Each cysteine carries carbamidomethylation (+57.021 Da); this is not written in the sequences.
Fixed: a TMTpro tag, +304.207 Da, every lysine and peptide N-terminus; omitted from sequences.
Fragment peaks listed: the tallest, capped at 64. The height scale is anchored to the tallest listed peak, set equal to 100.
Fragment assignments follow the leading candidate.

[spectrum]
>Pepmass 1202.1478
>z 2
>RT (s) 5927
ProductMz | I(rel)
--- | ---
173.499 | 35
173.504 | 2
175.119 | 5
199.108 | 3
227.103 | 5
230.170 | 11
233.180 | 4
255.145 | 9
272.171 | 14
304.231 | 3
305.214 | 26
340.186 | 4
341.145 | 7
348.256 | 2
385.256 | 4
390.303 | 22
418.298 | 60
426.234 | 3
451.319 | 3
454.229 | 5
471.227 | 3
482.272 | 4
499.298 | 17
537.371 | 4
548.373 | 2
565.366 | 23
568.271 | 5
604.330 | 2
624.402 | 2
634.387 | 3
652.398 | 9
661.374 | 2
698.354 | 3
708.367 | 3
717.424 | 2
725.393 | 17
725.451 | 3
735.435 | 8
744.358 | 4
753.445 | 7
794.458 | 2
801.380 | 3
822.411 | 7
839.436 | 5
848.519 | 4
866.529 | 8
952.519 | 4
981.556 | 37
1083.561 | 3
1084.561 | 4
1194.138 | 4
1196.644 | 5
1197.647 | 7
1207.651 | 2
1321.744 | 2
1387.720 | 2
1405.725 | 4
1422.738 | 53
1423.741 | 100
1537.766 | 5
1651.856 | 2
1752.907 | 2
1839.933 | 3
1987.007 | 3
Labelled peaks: y1 = 175.12, y2 = 272.17, y3 = 385.26, y4 = 499.30, y6 = 725.39, y7 = 839.44, y8 = 952.52, y9 = 1083.56, y10 = 1196.64, y12 = 1422.74, y13 = 1537.77, b1 = 418.30, b2 = 565.37, b3 = 652.40, b4 = 753.45, b5 = 866.53, b6 = 981.56, b8 = 1207.65, y2-NH3 = 255.15, y4-NH3 = 482.27, y6-NH3 = 708.37, y7-NH3 = 822.41, y12-NH3 = 1405.73, b3-H2O = 634.39, b4-H2O = 735.44, b5-H2O = 848.52, a1 = 390.30, a2 = 537.37, a3 = 624.40, a4 = 725.45, int. PE-CO = 199.11, int. PE = 227.10, int. PEL = 340.19, int. NPE = 341.15, int. LNPE = 454.23, int. PELM = 471.23, int. PELMLN = 698.35, tag ion = 305.21, y10 iso1 = 1197.65
Suggested sequence: LFSTLDPELMLNPENLPR
How sure: high, 99%
Could also be: -
Precursor mass error: -1.2 ppm | Matched intensity: 66% | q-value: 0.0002 | Protein: Golgin A3 (Golga3, D3ZLD5) | Neutral mass: 2402.281 Da | Residues whose order the peaks leave open: P7-E8, P13-E14

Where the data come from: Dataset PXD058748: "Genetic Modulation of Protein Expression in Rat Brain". Organism: Rattus norvegicus. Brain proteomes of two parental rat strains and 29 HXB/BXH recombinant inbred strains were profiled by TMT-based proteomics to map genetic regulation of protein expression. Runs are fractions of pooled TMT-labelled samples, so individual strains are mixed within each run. Conditions of this sample: material: whole brain. For digestion, trypsin was used. MS instrument: Orbitrap Fusion | fragmentation: HCD.